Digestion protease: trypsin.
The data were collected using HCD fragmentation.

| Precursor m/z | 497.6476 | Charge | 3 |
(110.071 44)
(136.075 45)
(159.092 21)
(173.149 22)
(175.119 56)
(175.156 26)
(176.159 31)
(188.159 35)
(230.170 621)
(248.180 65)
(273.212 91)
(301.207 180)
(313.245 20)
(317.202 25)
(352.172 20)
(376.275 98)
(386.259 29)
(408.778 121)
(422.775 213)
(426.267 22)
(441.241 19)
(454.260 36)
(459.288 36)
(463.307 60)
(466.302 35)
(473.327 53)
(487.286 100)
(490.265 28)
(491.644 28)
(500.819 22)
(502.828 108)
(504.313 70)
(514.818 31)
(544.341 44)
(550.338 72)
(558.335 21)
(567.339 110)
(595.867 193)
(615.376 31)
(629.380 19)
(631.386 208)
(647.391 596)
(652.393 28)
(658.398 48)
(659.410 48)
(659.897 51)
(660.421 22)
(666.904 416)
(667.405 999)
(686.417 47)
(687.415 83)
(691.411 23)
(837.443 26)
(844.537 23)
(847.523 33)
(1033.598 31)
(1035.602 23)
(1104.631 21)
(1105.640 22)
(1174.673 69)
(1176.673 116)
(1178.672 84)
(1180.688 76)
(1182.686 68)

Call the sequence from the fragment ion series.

Precursor: m/z 497.6476; charge: 3+; neutral mass: 1489.921 Da.

y ladder as read from the C-terminus, with water plus a proton (19.018) as the base:
y1 376.275: +357.257 = K(+229.16)
y2 463.307: +87.032 = S
y3 550.338: +87.031 = S
y4 647.391: +97.053 = P
What is left from the last y ion to MH+: 843.54 = an unread stretch

Start at 1.007 (a proton) and follow the b series from the N-terminus:
b1 301.207: +300.200 = A with the terminal +229.16
b2 487.286: +186.079 = W
b3 844.537: +357.251 = K(+229.16)

Match: (+229.16)-AWK(+229.16)PSSK(+229.16), calculated mass 1489.923 Da.

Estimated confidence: 99%
Peak identities:
mz,ion
230.17,intact tag
647.39,y4
422.78,b3^2+
595.87,y6^2+
301.21,b1
502.83,y5^2+
487.29,b2
376.28,y1
273.21,a1
550.34,y3
463.31,y2
459.29,a2
514.82,b5^2+
491.64,precursor-H2O^3+
844.54,b3
558.34,b6^2+
159.09,imm(W)
629.38,y4-H2O